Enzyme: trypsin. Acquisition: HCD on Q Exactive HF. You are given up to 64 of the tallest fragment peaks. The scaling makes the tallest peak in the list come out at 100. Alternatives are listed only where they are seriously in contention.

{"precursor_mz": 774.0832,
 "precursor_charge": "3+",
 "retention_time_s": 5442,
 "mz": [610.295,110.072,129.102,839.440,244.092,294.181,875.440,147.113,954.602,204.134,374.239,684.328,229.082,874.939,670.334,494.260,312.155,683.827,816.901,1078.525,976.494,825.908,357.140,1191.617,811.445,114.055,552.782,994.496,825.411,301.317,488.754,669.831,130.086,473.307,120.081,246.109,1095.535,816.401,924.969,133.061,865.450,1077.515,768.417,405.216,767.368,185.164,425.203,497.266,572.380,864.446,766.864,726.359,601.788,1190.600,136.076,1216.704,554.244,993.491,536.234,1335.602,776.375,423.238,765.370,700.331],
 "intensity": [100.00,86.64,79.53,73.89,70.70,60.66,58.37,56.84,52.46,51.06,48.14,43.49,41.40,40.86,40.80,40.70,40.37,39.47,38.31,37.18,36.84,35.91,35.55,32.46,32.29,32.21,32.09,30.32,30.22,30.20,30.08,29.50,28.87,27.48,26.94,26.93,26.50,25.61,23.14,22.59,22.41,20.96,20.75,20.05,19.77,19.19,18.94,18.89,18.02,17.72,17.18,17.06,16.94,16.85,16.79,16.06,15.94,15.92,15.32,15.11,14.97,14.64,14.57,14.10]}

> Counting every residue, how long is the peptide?
Peptide length = 21 residues.

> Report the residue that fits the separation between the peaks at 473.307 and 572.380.
A difference of 99.073 is observed; it matches valine (V), residue mass 99.068.

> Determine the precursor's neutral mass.
Neutral mass = 3 × (m/z − 1.00728) = 2319.228 Da.

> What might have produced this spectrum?
TRTFYGLHQDFPSVVVVGLGK [99%]

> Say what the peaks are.
y1 at 147.113; y2 at 204.134; y4 at 374.239; y5 at 473.307; y6 at 572.380; y10 at 954.602; y12 at 1216.704; b6 at 726.359; b7 at 839.440; b8 at 976.494; b8²⁺ at 488.754; b9²⁺ at 552.782; b10²⁺ at 610.295; b11²⁺ at 683.827; b14²⁺ at 825.411; b15²⁺ at 874.939; y1-H2O at 129.102; y1-NH3 at 130.086; b10-NH3²⁺ at 601.788; b13-H2O²⁺ at 766.864; b13-NH3²⁺ at 767.368; b14-H2O²⁺ at 816.401; b14-NH3²⁺ at 816.901; a7 at 811.445; parent-NH3³⁺ at 768.417; internal QD at 244.092; imm H at 110.072; imm F at 120.081; imm Y at 136.076; b11²⁺ iso1 at 684.328; b14²⁺ iso1 at 825.908; b15²⁺ iso1 at 875.440

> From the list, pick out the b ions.
b6, b7, b8, b9, b10, b11, b14 and b15.

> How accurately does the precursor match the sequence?
The theoretical value, m/z 774.0865, yields a relative error of -4.2 ppm.

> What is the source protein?
Cytosol aminopeptidase (Lap3, Q9CPY7), residues 83 to 103.